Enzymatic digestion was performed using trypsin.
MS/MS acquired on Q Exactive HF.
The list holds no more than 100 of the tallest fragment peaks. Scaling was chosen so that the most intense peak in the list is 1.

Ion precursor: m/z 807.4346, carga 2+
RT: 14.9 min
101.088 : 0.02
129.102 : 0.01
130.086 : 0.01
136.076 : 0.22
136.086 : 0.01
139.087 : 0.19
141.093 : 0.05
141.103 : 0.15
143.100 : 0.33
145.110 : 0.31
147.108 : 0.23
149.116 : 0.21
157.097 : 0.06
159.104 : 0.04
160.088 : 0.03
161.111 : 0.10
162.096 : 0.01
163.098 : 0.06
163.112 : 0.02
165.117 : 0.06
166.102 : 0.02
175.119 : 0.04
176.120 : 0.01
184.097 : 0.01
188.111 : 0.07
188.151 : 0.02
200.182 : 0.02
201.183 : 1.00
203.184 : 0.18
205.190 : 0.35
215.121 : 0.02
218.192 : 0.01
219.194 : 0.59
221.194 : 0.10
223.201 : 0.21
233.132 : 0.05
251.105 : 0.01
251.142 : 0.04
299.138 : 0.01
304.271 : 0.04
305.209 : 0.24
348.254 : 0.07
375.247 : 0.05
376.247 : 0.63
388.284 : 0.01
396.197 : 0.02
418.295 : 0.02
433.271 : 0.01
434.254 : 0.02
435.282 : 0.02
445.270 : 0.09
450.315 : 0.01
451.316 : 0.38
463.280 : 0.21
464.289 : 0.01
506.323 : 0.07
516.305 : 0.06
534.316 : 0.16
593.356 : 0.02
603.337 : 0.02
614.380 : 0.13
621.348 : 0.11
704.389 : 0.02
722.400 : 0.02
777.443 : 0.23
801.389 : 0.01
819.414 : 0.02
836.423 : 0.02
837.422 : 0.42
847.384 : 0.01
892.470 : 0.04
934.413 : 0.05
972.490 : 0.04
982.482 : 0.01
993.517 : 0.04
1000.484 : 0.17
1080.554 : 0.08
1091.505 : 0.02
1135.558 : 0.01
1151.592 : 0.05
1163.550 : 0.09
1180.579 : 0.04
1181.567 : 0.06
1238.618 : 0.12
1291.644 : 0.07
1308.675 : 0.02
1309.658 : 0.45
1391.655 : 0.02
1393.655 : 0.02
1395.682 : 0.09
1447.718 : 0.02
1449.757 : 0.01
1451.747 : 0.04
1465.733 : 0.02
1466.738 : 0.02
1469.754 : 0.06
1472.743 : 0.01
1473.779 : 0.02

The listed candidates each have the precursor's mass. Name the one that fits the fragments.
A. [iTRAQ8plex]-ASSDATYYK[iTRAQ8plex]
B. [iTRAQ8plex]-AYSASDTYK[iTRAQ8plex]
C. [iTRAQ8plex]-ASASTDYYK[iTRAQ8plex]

It's C: [iTRAQ8plex]-ASASTDYYK[iTRAQ8plex]. The number of matched b and y ions is 10 for A, 6 for B and 16 for C.

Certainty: near certain
Explained peaks: 376.247 b(1); 837.422 b(6); 451.316 y(1); 305.209 tag ion; 777.443 y(3); 136.076 imm(Y); 463.280 b(2); 1000.484 b(7); 534.316 b(3); 614.380 y(2); 1238.618 y(8); 621.348 b(4); 1163.550 b(8); 445.270 b(2)-H2O; 1080.554 y(6); 348.254 a(1); 506.323 a(3); 516.305 b(3)-H2O; 1151.592 y(7); 972.490 a(7); 892.470 y(4); 993.517 y(5); 603.337 b(4)-H2O; 819.414 b(6)-H2O; 704.389 b(5)-H2O; 722.400 b(5); 435.282 a(2); 593.356 a(4); 1135.558 a(8); 982.482 b(7)-H2O